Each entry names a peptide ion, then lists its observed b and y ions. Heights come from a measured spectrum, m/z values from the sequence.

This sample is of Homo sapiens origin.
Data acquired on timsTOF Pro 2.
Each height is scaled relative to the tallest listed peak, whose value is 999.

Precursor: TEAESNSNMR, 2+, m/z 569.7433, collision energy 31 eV
231.098,473 (b2)
302.135,381 (b3)
306.159,145 (y2)
431.177,342 (b4)
507.234,579 (y4)
518.209,145 (b5)
621.277,131 (y5)
708.309,999 (y6)
837.352,683 (y7)
908.389,986 (y8)
1037.432,131 (y9)

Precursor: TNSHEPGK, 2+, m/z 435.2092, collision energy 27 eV
204.134,341 (y2)
216.098,134 (b2)
301.187,999 (y3)
430.230,536 (y4)
440.189,621 (b4)
567.289,366 (y5)
569.231,719 (b5)
654.321,158 (y6)
723.306,573 (b7)
768.363,500 (y7)

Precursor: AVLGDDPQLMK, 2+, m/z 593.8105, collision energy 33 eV
278.153,408 (y2)
284.197,141 (b3)
341.218,605 (b4)
391.237,971 (y3)
456.245,310 (b5)
519.296,689 (y4)
616.349,999 (y5)
668.325,478 (b7)
731.376,338 (y6)
846.403,295 (y7)
903.424,746 (y8)
1016.508,830 (y9)

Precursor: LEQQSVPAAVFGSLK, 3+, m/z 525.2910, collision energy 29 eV
404.250,367 (y4)
445.261,999 (y9²⁺)
551.319,838 (y5)
650.387,602 (y6)
721.424,896 (y7)
792.461,147 (y8)
889.514,353 (y9)

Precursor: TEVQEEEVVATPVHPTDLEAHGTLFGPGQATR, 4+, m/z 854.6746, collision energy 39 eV
231.098,999 (b2)
276.167,316 (y2)
330.166,484 (b3)
347.204,68 (y3)
458.225,447 (b4)
532.284,304 (y5)
587.267,341 (b5)
621.323,279 (y12²⁺)
629.337,366 (y6)
656.841,416 (y13²⁺)
686.358,279 (y7)
716.310,136 (b6)
777.905,230 (y15²⁺)
833.426,285 (y8)
835.418,242 (y16²⁺)
845.352,273 (b7)
934.469,81 (y18²⁺)
944.421,341 (b8)
1002.998,372 (y19²⁺)
1047.558,186 (y10)
1101.059,304 (y21²⁺)
1114.526,130 (b10)
1151.582,87 (y22²⁺)
1187.101,279 (y23²⁺)
1215.574,217 (b11)
1236.635,143 (y24²⁺)